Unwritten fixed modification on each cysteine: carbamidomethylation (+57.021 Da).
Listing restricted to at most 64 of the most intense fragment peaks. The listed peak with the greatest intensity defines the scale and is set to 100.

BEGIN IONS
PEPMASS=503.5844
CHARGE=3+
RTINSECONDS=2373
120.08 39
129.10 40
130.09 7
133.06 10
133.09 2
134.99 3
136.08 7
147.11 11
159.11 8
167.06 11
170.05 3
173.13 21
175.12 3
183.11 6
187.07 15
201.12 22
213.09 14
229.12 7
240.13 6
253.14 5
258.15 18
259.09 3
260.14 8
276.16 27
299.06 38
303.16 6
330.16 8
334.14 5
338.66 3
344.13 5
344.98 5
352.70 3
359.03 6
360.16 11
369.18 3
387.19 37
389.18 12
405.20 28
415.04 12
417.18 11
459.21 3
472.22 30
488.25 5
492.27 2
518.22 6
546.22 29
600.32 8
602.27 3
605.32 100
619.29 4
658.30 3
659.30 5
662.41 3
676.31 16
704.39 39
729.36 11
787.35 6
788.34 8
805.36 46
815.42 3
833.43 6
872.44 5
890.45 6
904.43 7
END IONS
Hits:
  KMPDFGQ(deam)VTVEEK	confident
Calculated mass: 1507.7228 Da; Error: +5.6 ppm; Matched intensity: 78%; Bonds covered: 9 of 12; Taxon: Homo sapiens; Precursor neutral mass: 1507.731 Da
Explained peaks: 147.11 [y1]; 276.16 [y2]; 405.20 [y3]; 605.32 [y5]; 303.16 [y5++]; 704.39 [y6]; 352.70 [y6++]; 833.43 [y7]; 890.45 [y8]; 260.14 [b2]; 472.22 [b4]; 619.29 [b5]; 676.31 [b6]; 338.66 [b6++]; 805.36 [b7]; 904.43 [b8]; 129.10 [y1-H2O]; 130.09 [y1-NH3]; 258.15 [y2-H2O]; 387.19 [y3-H2O]; 815.42 [y7-H2O]; 872.44 [y8-H2O]; 602.27 [b5-NH3]; 658.30 [b6-H2O]; 787.35 [b7-H2O]; 173.13 [int. VT-CO]; 183.11 [int. VT-H2O]; 187.07 [int. GQ(deam)]; 201.12 [int. VT]; 213.09 [int. PD]; 229.12 [int. Q(deam)V]; 259.09 [int. EE]; 330.16 [int. Q(deam)VT]; 334.14 [int. FGQ(deam)]; 344.13 [int. MPD]; 360.16 [int. PDF]; 417.18 [int. PDFG]; 459.21 [int. TVEE]; 546.22 [int. PDFGQ(deam)]; 120.08 [imm(F)]

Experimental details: Organism(s): Homo sapiens. The protein sample was treated with trypsin for digestion. Fragmented using HCD.